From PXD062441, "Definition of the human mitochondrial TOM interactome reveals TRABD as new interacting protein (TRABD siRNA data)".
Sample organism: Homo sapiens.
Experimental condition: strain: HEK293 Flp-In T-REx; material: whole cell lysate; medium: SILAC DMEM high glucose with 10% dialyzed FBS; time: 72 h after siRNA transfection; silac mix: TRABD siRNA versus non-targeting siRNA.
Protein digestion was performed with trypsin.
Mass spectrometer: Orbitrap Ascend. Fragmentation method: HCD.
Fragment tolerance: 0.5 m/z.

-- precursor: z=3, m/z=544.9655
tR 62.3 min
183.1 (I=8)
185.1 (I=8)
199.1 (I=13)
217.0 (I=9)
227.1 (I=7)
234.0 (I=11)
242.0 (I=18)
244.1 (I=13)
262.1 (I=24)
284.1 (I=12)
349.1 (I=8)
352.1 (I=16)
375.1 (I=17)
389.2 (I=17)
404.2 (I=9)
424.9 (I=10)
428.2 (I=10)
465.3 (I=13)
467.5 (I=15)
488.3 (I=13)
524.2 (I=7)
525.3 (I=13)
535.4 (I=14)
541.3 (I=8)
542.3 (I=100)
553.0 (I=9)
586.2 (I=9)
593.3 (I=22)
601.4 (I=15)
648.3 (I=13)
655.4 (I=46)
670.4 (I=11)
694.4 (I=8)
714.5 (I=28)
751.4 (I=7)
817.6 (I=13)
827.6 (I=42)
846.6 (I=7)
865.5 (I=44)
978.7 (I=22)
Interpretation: TLHLQTGNLLNWGR(+10)
Match probability: 0.99
PTMs: a heavy SILAC label on R14
Elemental formula: C66[13C]6H115N19[15N]4O20
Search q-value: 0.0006
Neutral mass: 1631.875 Da
Fragment ions:
183.1 (I=8) (none)
185.1 (I=8) (y1)
199.1 (I=13) (none)
217.0 (I=9) (none)
227.1 (I=7) (none)
234.0 (I=11) (none)
242.0 (I=18) (y2)
244.1 (I=13) (none)
262.1 (I=24) (none)
284.1 (I=12) (none)
349.1 (I=8) (none)
352.1 (I=16) (b3)
375.1 (I=17) (none)
389.2 (I=17) (none)
404.2 (I=9) (none)
424.9 (I=10) (none)
428.2 (I=10) (y3)
465.3 (I=13) (b4)
467.5 (I=15) (none)
488.3 (I=13) (none)
524.2 (I=7) (y4-H2O)
525.3 (I=13) (y4-NH3)
535.4 (I=14) (none)
541.3 (I=8) (none)
542.3 (I=100) (y4)
553.0 (I=9) (none)
586.2 (I=9) (none)
593.3 (I=22) (b5)
601.4 (I=15) (none)
648.3 (I=13) (none)
655.4 (I=46) (y5)
670.4 (I=11) (none)
694.4 (I=8) (b6)
714.5 (I=28) (none)
751.4 (I=7) (none)
817.6 (I=13) (none)
827.6 (I=42) (none)
846.6 (I=7) (none)
865.5 (I=44) (b8)
978.7 (I=22) (b9)